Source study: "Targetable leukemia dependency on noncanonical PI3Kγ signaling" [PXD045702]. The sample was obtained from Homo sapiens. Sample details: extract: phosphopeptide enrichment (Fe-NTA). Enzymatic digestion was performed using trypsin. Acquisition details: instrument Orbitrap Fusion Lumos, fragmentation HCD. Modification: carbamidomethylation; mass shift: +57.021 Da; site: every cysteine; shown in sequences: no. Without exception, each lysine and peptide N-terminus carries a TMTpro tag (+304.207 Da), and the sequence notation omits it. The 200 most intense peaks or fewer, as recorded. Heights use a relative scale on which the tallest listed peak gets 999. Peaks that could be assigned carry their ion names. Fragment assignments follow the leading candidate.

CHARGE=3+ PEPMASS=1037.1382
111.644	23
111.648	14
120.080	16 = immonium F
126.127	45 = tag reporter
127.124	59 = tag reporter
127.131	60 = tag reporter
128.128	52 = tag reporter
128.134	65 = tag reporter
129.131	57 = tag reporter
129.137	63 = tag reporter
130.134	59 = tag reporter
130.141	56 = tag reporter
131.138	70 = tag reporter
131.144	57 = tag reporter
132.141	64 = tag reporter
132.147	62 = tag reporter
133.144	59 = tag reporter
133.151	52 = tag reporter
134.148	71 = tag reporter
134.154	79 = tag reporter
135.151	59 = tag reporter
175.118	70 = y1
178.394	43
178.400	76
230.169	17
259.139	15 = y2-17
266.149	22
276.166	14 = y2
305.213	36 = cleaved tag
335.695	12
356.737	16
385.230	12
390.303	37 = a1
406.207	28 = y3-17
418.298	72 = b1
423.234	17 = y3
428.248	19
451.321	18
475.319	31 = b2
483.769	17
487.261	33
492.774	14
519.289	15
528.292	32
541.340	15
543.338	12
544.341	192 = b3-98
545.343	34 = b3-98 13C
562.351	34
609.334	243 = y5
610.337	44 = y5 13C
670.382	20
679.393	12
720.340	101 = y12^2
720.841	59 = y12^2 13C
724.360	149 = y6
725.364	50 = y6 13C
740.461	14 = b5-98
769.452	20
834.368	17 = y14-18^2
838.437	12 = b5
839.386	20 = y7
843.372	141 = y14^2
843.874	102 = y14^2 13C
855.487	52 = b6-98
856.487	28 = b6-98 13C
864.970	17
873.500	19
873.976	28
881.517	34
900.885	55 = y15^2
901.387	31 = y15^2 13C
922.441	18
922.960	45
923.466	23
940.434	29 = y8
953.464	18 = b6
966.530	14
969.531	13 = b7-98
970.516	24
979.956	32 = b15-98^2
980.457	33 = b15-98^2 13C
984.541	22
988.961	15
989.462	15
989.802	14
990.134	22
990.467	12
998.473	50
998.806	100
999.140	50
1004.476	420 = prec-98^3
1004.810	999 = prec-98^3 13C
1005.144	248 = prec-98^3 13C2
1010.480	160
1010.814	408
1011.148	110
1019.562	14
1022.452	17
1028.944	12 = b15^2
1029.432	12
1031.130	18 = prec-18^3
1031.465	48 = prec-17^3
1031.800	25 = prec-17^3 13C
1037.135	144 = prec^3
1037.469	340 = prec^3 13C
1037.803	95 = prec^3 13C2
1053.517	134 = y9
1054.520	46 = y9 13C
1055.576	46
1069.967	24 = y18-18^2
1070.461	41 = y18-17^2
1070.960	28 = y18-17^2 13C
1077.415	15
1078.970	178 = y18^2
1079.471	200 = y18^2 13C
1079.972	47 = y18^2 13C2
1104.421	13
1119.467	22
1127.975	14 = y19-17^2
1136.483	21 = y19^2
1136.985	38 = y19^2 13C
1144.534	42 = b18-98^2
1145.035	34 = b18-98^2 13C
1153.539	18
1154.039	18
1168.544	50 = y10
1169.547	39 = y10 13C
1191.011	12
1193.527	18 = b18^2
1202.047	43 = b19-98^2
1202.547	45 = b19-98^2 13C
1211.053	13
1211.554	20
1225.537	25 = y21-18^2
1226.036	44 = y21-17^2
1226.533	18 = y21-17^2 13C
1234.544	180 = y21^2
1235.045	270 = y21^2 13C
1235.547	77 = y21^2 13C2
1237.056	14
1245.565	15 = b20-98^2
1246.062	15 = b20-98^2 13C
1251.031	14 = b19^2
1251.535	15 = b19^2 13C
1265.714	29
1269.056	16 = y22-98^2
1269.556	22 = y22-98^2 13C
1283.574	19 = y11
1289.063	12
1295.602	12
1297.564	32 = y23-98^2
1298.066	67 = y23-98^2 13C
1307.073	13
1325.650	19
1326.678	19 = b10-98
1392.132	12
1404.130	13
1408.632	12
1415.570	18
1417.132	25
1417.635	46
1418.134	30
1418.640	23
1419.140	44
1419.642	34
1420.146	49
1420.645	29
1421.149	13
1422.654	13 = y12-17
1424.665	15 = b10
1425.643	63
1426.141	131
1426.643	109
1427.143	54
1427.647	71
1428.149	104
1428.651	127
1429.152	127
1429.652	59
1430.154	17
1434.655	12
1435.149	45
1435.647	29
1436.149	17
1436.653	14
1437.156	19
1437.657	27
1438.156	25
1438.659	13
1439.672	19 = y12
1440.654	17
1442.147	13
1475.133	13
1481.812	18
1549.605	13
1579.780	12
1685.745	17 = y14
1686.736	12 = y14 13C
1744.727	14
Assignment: LGS(+79.97)PVDNLEDMDRDDLTDDSVFTR (firm)
Mods: phosphorylation on S3
Elemental formula: C120[13C]7H203N32[15N]2O52PS
Calculated monoisotopic mass: 3108.3919 Da
Mass error: +0.3 ppm
Explained intensity: 67%
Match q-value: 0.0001
Species: Homo sapiens
Precursor neutral mass: 3108.393 Da